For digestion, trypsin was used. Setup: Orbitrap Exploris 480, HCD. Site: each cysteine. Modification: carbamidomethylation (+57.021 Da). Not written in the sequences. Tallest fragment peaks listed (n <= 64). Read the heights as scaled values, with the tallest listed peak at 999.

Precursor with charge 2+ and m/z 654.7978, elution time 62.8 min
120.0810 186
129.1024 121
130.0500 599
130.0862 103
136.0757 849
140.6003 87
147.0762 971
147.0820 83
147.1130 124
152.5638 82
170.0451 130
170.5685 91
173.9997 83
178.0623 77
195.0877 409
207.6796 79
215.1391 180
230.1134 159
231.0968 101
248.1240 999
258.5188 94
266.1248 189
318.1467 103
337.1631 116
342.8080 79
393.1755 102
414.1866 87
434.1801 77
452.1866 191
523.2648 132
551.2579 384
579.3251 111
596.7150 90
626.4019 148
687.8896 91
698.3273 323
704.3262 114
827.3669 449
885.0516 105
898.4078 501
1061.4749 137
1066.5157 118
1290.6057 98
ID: GHAADVFEAYTQ, 0.99
Modifications: none
Elemental formula: C58H81N15O20
Bond coverage: 10 of 11
Termini: one end was not made by the enzyme
Order not shown by the fragments: G1-H2
Peak assignments: 120.0810 -> imm(F); 130.0500 -> y1-NH3; 136.0757 -> imm(Y); 147.0762 -> y1; 195.0877 -> b2; 230.1134 -> y2-H2O; 231.0968 -> y2-NH3; 248.1240 -> y2; 266.1248 -> b3; 337.1631 -> b4; 393.1755 -> y3-H2O; 414.1866 -> b8++; 434.1801 -> b5-H2O; 452.1866 -> b5; 523.2648 -> a6; 551.2579 -> b6; 698.3273 -> b7; 827.3669 -> b8; 898.4078 -> b9; 1061.4749 -> b10